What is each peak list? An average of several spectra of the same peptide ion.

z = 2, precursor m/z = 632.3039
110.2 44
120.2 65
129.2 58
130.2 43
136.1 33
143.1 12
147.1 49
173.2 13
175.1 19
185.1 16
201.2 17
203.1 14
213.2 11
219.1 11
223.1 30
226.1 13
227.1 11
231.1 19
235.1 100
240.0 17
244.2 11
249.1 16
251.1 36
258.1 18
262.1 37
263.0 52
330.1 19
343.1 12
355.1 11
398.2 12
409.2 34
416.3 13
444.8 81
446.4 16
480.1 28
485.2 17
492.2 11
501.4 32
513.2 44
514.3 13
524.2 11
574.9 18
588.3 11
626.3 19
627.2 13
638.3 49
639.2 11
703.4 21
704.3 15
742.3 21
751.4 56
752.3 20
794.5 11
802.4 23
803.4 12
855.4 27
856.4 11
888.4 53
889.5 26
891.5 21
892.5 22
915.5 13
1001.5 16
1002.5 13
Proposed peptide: DFLHINDFDK 99%
Theoretical neutral mass: 1262.5932 Da
Share of listed intensity explained: 55%
Residues whose order the peaks leave open: none
Peaks accounted for: {"imm H": 110.2, "imm F": 120.2, "y1": 147.1, "a2": 235.1, "y2": 262.1, "b2": 263.0, "y3": 409.2, "y7++": 444.8, "a4": 485.2, "y8++": 501.4, "b4": 513.2, "b4 13C": 514.3, "y4": 524.2, "y9++": 574.9, "b5": 626.3, "y5": 638.3, "y5 13C": 639.2, "y6": 751.4, "y6 13C": 752.3, "b7": 855.4, "b7 13C": 856.4, "y7": 888.4, "y7 13C": 889.5, "y8": 1001.5}

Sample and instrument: Biological source: Zea mays. Precursor fragmentation: HCD. Expect fragment mass errors of up to 0.5 m/z.